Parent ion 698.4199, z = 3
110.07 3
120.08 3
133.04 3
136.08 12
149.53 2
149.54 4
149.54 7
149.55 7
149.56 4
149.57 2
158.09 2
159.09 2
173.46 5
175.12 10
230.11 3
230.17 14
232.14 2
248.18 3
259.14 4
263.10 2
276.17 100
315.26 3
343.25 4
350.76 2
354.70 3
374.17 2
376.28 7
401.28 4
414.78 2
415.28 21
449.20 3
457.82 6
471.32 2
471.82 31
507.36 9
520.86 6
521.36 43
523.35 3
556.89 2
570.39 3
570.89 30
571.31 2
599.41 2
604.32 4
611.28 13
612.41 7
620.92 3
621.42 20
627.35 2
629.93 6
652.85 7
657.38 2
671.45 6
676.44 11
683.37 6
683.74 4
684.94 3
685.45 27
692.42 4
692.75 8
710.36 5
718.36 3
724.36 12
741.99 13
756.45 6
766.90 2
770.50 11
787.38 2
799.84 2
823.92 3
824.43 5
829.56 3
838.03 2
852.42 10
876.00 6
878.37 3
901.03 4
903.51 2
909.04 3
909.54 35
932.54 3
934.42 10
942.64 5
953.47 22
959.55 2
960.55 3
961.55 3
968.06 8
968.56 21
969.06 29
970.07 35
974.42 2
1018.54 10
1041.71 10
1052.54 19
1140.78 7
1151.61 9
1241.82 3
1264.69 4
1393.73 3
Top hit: (tmt)-IK(tmt)ELVVTQLGYDTR, probability 99%
Modified residues: a TMT 6/10/11-plex tag on the N-terminus and a TMT 6/10/11-plex tag on K2
Formula: C89[13C]8H163N21[15N]2O27
Mass error: +3.9 ppm
Intensity explained: 64%
Cleavages seen: 12 of 13
Taxon: Homo sapiens
Matched peaks:
* 276.17 = y2+
* 521.36 = b5++
* 909.54 = b12++
* 471.82 = b4++
* 570.89 = b6++
* 685.45 = b8++
* 953.47 = y8+
* 415.28 = b3++
* 621.42 = b7++
* 1052.54 = y9+
* 230.17 = intact tag
* 611.28 = y5+
* 741.99 = b9++
* 724.36 = y6+
* 136.08 = Imm-Y
* 770.50 = b10++
* 676.44 = b8-H2O++
* 852.42 = y7+
* 1041.71 = b5+
* 175.12 = y1+
* 1151.61 = y10+
* 692.75 = parent-NH3+++
* 1140.78 = b6+
* 612.41 = b7-H2O++
* 876.00 = y13++
* 942.64 = b4+
* 1264.69 = y11+
* 692.42 = parent-H2O+++
* 901.03 = b12-NH3++
* 343.25 = b1+
* 259.14 = y2-NH3+
* 230.11 = int TQ
* 829.56 = b3+
* 1241.82 = b7+
* 1393.73 = y12+
* 449.20 = int LGYD
* 315.26 = a1+
* 158.09 = y1-NH3+
* 350.76 = b2++
* 374.17 = y3-NH3+

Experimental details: organism=Homo sapiens. The sample: material: sperm from semen; clinical group: normal. The proteins underwent trypsin digestion. The fragmentation method was HCD, and the measurements were made on Orbitrap Fusion.